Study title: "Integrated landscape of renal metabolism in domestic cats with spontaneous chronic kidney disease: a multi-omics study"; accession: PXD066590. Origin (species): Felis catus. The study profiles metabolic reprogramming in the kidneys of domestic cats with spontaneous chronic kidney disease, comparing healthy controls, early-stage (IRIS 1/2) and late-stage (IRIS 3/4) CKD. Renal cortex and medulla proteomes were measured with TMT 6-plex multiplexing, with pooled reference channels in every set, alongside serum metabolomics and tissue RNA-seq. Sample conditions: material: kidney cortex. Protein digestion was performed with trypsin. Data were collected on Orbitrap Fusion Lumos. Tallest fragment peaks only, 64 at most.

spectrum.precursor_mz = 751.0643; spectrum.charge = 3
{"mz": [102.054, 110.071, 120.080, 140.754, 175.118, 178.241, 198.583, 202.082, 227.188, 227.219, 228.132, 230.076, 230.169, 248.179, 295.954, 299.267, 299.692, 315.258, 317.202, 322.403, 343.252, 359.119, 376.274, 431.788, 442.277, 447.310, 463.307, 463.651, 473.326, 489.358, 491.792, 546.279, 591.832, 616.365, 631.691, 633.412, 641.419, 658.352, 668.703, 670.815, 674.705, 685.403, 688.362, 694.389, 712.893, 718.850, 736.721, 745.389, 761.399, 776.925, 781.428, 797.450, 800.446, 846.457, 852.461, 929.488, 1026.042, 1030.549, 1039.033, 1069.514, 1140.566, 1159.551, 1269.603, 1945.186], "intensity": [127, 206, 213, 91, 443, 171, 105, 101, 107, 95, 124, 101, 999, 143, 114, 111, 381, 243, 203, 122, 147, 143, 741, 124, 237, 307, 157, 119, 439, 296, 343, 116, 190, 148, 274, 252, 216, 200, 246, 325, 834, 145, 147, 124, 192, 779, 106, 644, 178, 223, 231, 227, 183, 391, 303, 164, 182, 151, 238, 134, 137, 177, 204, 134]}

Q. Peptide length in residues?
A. Residue count: 20.

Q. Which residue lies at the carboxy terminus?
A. Arginine (R).

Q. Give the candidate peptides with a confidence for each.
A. NDEALRQLEAELAAERPGLR [high]

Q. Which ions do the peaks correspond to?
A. 175.118 -> y1; 442.277 -> y4; 299.692 -> y5²⁺; 491.792 -> y9²⁺; 591.832 -> y11²⁺; 712.893 -> y13²⁺; 776.925 -> y14²⁺; 631.691 -> y17³⁺; 674.705 -> y18³⁺; 230.076 -> b2; 359.119 -> b3; 1069.514 -> b9; 1140.566 -> b10; 1269.603 -> b11; 1039.033 -> b19²⁺; 781.428 -> y7-NH3; 852.461 -> y8-NH3; 846.457 -> y15-NH3²⁺; 718.850 -> b13-NH3²⁺; 202.082 -> a2; 745.389 -> prec-NH3³⁺; 102.054 -> Imm-E